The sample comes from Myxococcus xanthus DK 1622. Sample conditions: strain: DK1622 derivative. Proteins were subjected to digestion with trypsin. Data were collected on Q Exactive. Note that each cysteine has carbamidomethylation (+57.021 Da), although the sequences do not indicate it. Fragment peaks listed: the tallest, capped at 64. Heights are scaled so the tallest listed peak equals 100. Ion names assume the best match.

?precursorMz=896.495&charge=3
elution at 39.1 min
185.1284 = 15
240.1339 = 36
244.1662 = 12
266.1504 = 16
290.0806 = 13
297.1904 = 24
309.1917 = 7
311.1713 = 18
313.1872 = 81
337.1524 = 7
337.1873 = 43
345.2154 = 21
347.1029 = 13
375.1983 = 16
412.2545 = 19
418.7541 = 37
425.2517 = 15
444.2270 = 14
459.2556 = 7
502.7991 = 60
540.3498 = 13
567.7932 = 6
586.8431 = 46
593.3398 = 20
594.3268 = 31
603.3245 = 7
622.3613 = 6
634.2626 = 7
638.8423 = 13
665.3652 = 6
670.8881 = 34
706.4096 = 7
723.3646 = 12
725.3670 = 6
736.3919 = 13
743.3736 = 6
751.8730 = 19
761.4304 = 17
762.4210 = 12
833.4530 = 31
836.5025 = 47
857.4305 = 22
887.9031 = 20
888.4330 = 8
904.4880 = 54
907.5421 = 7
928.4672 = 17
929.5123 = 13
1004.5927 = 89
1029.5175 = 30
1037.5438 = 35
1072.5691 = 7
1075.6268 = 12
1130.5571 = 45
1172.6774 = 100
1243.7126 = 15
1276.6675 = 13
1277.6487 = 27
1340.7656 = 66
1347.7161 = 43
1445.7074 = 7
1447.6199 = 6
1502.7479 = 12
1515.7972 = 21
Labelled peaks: [(244.1662, "y2 +PK"), (412.2545, "y4 +PA"), (540.3498, "y5 +K"), (836.5025, "y8 +PAQ"), (418.7541, "y8(2+)"), (907.5421, "y9 +A"), (1004.5927, "y10 +P"), (502.7991, "y10(2+)"), (1075.6268, "y11 +A"), (1172.6774, "y12 +P"), (586.8431, "y12(2+)"), (1243.7126, "y13 +A"), (622.3613, "y13(2+)"), (1340.7656, "y14 +P"), (670.8881, "y14(2+)"), (706.4096, "y15(2+) +A"), (185.1284, "b2 +AL"), (313.1872, "b3 +Q"), (444.2270, "b4 +M"), (1037.5438, "b10"), (603.3245, "b12(2+) +PA"), (1276.6675, "b13 +A"), (638.8423, "b13(2+)"), (1347.7161, "b14 +A"), (1515.7972, "b16 +PA"), (297.1904, "y3-H2O"), (833.4530, "b18-H2O(2+)"), (240.1339, "int PAA"), (266.1504, "int PAP"), (311.1713, "int PAAA"), (337.1873, "int APAP"), (425.2517, "int PAQK"), (593.3398, "int PAPAQK"), (594.3268, "int PAKPAE")]
ID: ALQMPAKPAEPAAAPAPAPAPAQKPAPK - 0.99
Elemental formula: C122H199N33O33S
Monoisotopic mass: 2686.4629 Da
Bond coverage: 16 of 27
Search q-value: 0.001
Taxon: Myxococcus xanthus